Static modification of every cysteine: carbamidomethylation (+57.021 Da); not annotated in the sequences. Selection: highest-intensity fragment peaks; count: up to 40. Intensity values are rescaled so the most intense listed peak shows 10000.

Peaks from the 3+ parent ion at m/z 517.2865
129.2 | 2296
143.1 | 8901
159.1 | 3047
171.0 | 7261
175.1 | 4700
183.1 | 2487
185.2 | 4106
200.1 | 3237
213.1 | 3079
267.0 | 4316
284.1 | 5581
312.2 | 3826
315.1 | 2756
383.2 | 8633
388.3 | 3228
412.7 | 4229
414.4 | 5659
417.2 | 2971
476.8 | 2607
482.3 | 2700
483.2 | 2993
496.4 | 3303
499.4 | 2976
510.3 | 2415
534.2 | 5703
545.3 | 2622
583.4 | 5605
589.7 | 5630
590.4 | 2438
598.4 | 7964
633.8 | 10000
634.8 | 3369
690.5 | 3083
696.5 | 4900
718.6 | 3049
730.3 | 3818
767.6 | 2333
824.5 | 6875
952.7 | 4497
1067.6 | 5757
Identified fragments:
633.8,y13^2
143.1,a2
383.2,y3
598.4,y12^2 or b6
171.0,b2
824.5,y8
1067.6,y11
534.2,y11^2
583.4,y5
284.1,b3
696.5,y6
175.1,y1
952.7,y10
412.7,y8^2
312.2,y2
496.4,y4
690.5,y14^2
483.2,b5
417.2,y13-H2O^3
476.8,y10^2
767.6,y7
Possible identities:
1. GLIAQDGAGALSLAHR | 99%
Mods: none; Chemical formula: C66H112N22O21; Bond coverage: 12 of 15; Precursor neutral mass: 1548.838 Da; Order not shown by the fragments: G1-L2, A4-Q5, G7-A8

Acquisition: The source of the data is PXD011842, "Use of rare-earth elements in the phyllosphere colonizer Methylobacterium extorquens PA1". The sample derives from Methylorubrum extorquens PA1. Sample conditions: strain: PA1; material: bacterial cells. The proteins had been digested by trypsin. Setup: Orbitrap Fusion, HCD. Low-resolution MS/MS; allow 0.5 m/z on fragment masses.